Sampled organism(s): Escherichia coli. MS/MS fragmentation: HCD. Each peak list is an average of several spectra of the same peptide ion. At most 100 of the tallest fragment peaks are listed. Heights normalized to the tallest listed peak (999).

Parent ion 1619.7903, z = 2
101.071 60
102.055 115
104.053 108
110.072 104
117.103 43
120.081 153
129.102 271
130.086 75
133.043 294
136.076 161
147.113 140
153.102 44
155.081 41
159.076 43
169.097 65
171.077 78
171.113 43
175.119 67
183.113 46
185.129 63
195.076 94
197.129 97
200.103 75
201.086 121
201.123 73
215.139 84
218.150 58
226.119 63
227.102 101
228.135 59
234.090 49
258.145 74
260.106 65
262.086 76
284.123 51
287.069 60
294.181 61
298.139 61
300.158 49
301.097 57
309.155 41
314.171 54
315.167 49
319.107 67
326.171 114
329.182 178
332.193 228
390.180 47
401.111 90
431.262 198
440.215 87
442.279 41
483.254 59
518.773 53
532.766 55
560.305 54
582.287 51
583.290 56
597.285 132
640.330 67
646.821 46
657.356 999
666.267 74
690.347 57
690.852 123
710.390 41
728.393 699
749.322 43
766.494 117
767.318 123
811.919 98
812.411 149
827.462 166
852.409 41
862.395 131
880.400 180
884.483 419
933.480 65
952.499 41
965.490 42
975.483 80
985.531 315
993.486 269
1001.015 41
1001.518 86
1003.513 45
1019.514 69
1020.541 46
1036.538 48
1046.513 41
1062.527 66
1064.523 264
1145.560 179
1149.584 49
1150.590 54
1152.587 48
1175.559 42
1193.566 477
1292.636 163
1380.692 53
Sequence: KWPDMKM[Oxidation]SYFHTLLAEVC[Carbamidomethyl]TGVAPEVNAK
Match probability: 0.40
Lower-ranked matches: KWPDM[Oxidation]KMSYFHTLLAEVC[Carbamidomethyl]TGVAPEVNAK, probability 0.40; KW[Oxidation]PDMKMSYFHTLLAEVC[Carbamidomethyl]TGVAPEVNAK, probability 0.10
Fragment annotation under the best match: y1 147.113, y2 218.150, y3 332.193, y4 431.262, y5 560.305, y6 657.356, y7 728.393, y8 827.462, y9 884.483, y10 985.531, y11 1145.560, y1-H2O 129.102, y1-NH3 130.086, y2-NH3 201.123, y3-NH3 315.167, y6-NH3 640.330, y7-H2O 710.390, int GVA 228.135, int TGV 258.145, int APE 298.139, int AEV 300.158, int C[Carbamidomethyl]TG-H2O 301.097, int LAE 314.171, int C[Carbamidomethyl]TG 319.107, int PEV 326.171, int TGVA 329.182, int PEVN 440.215, imm. E 102.055, imm. M 104.053, imm. H 110.072, imm. F 120.081, imm. C(cam) 133.043, imm. Y 136.076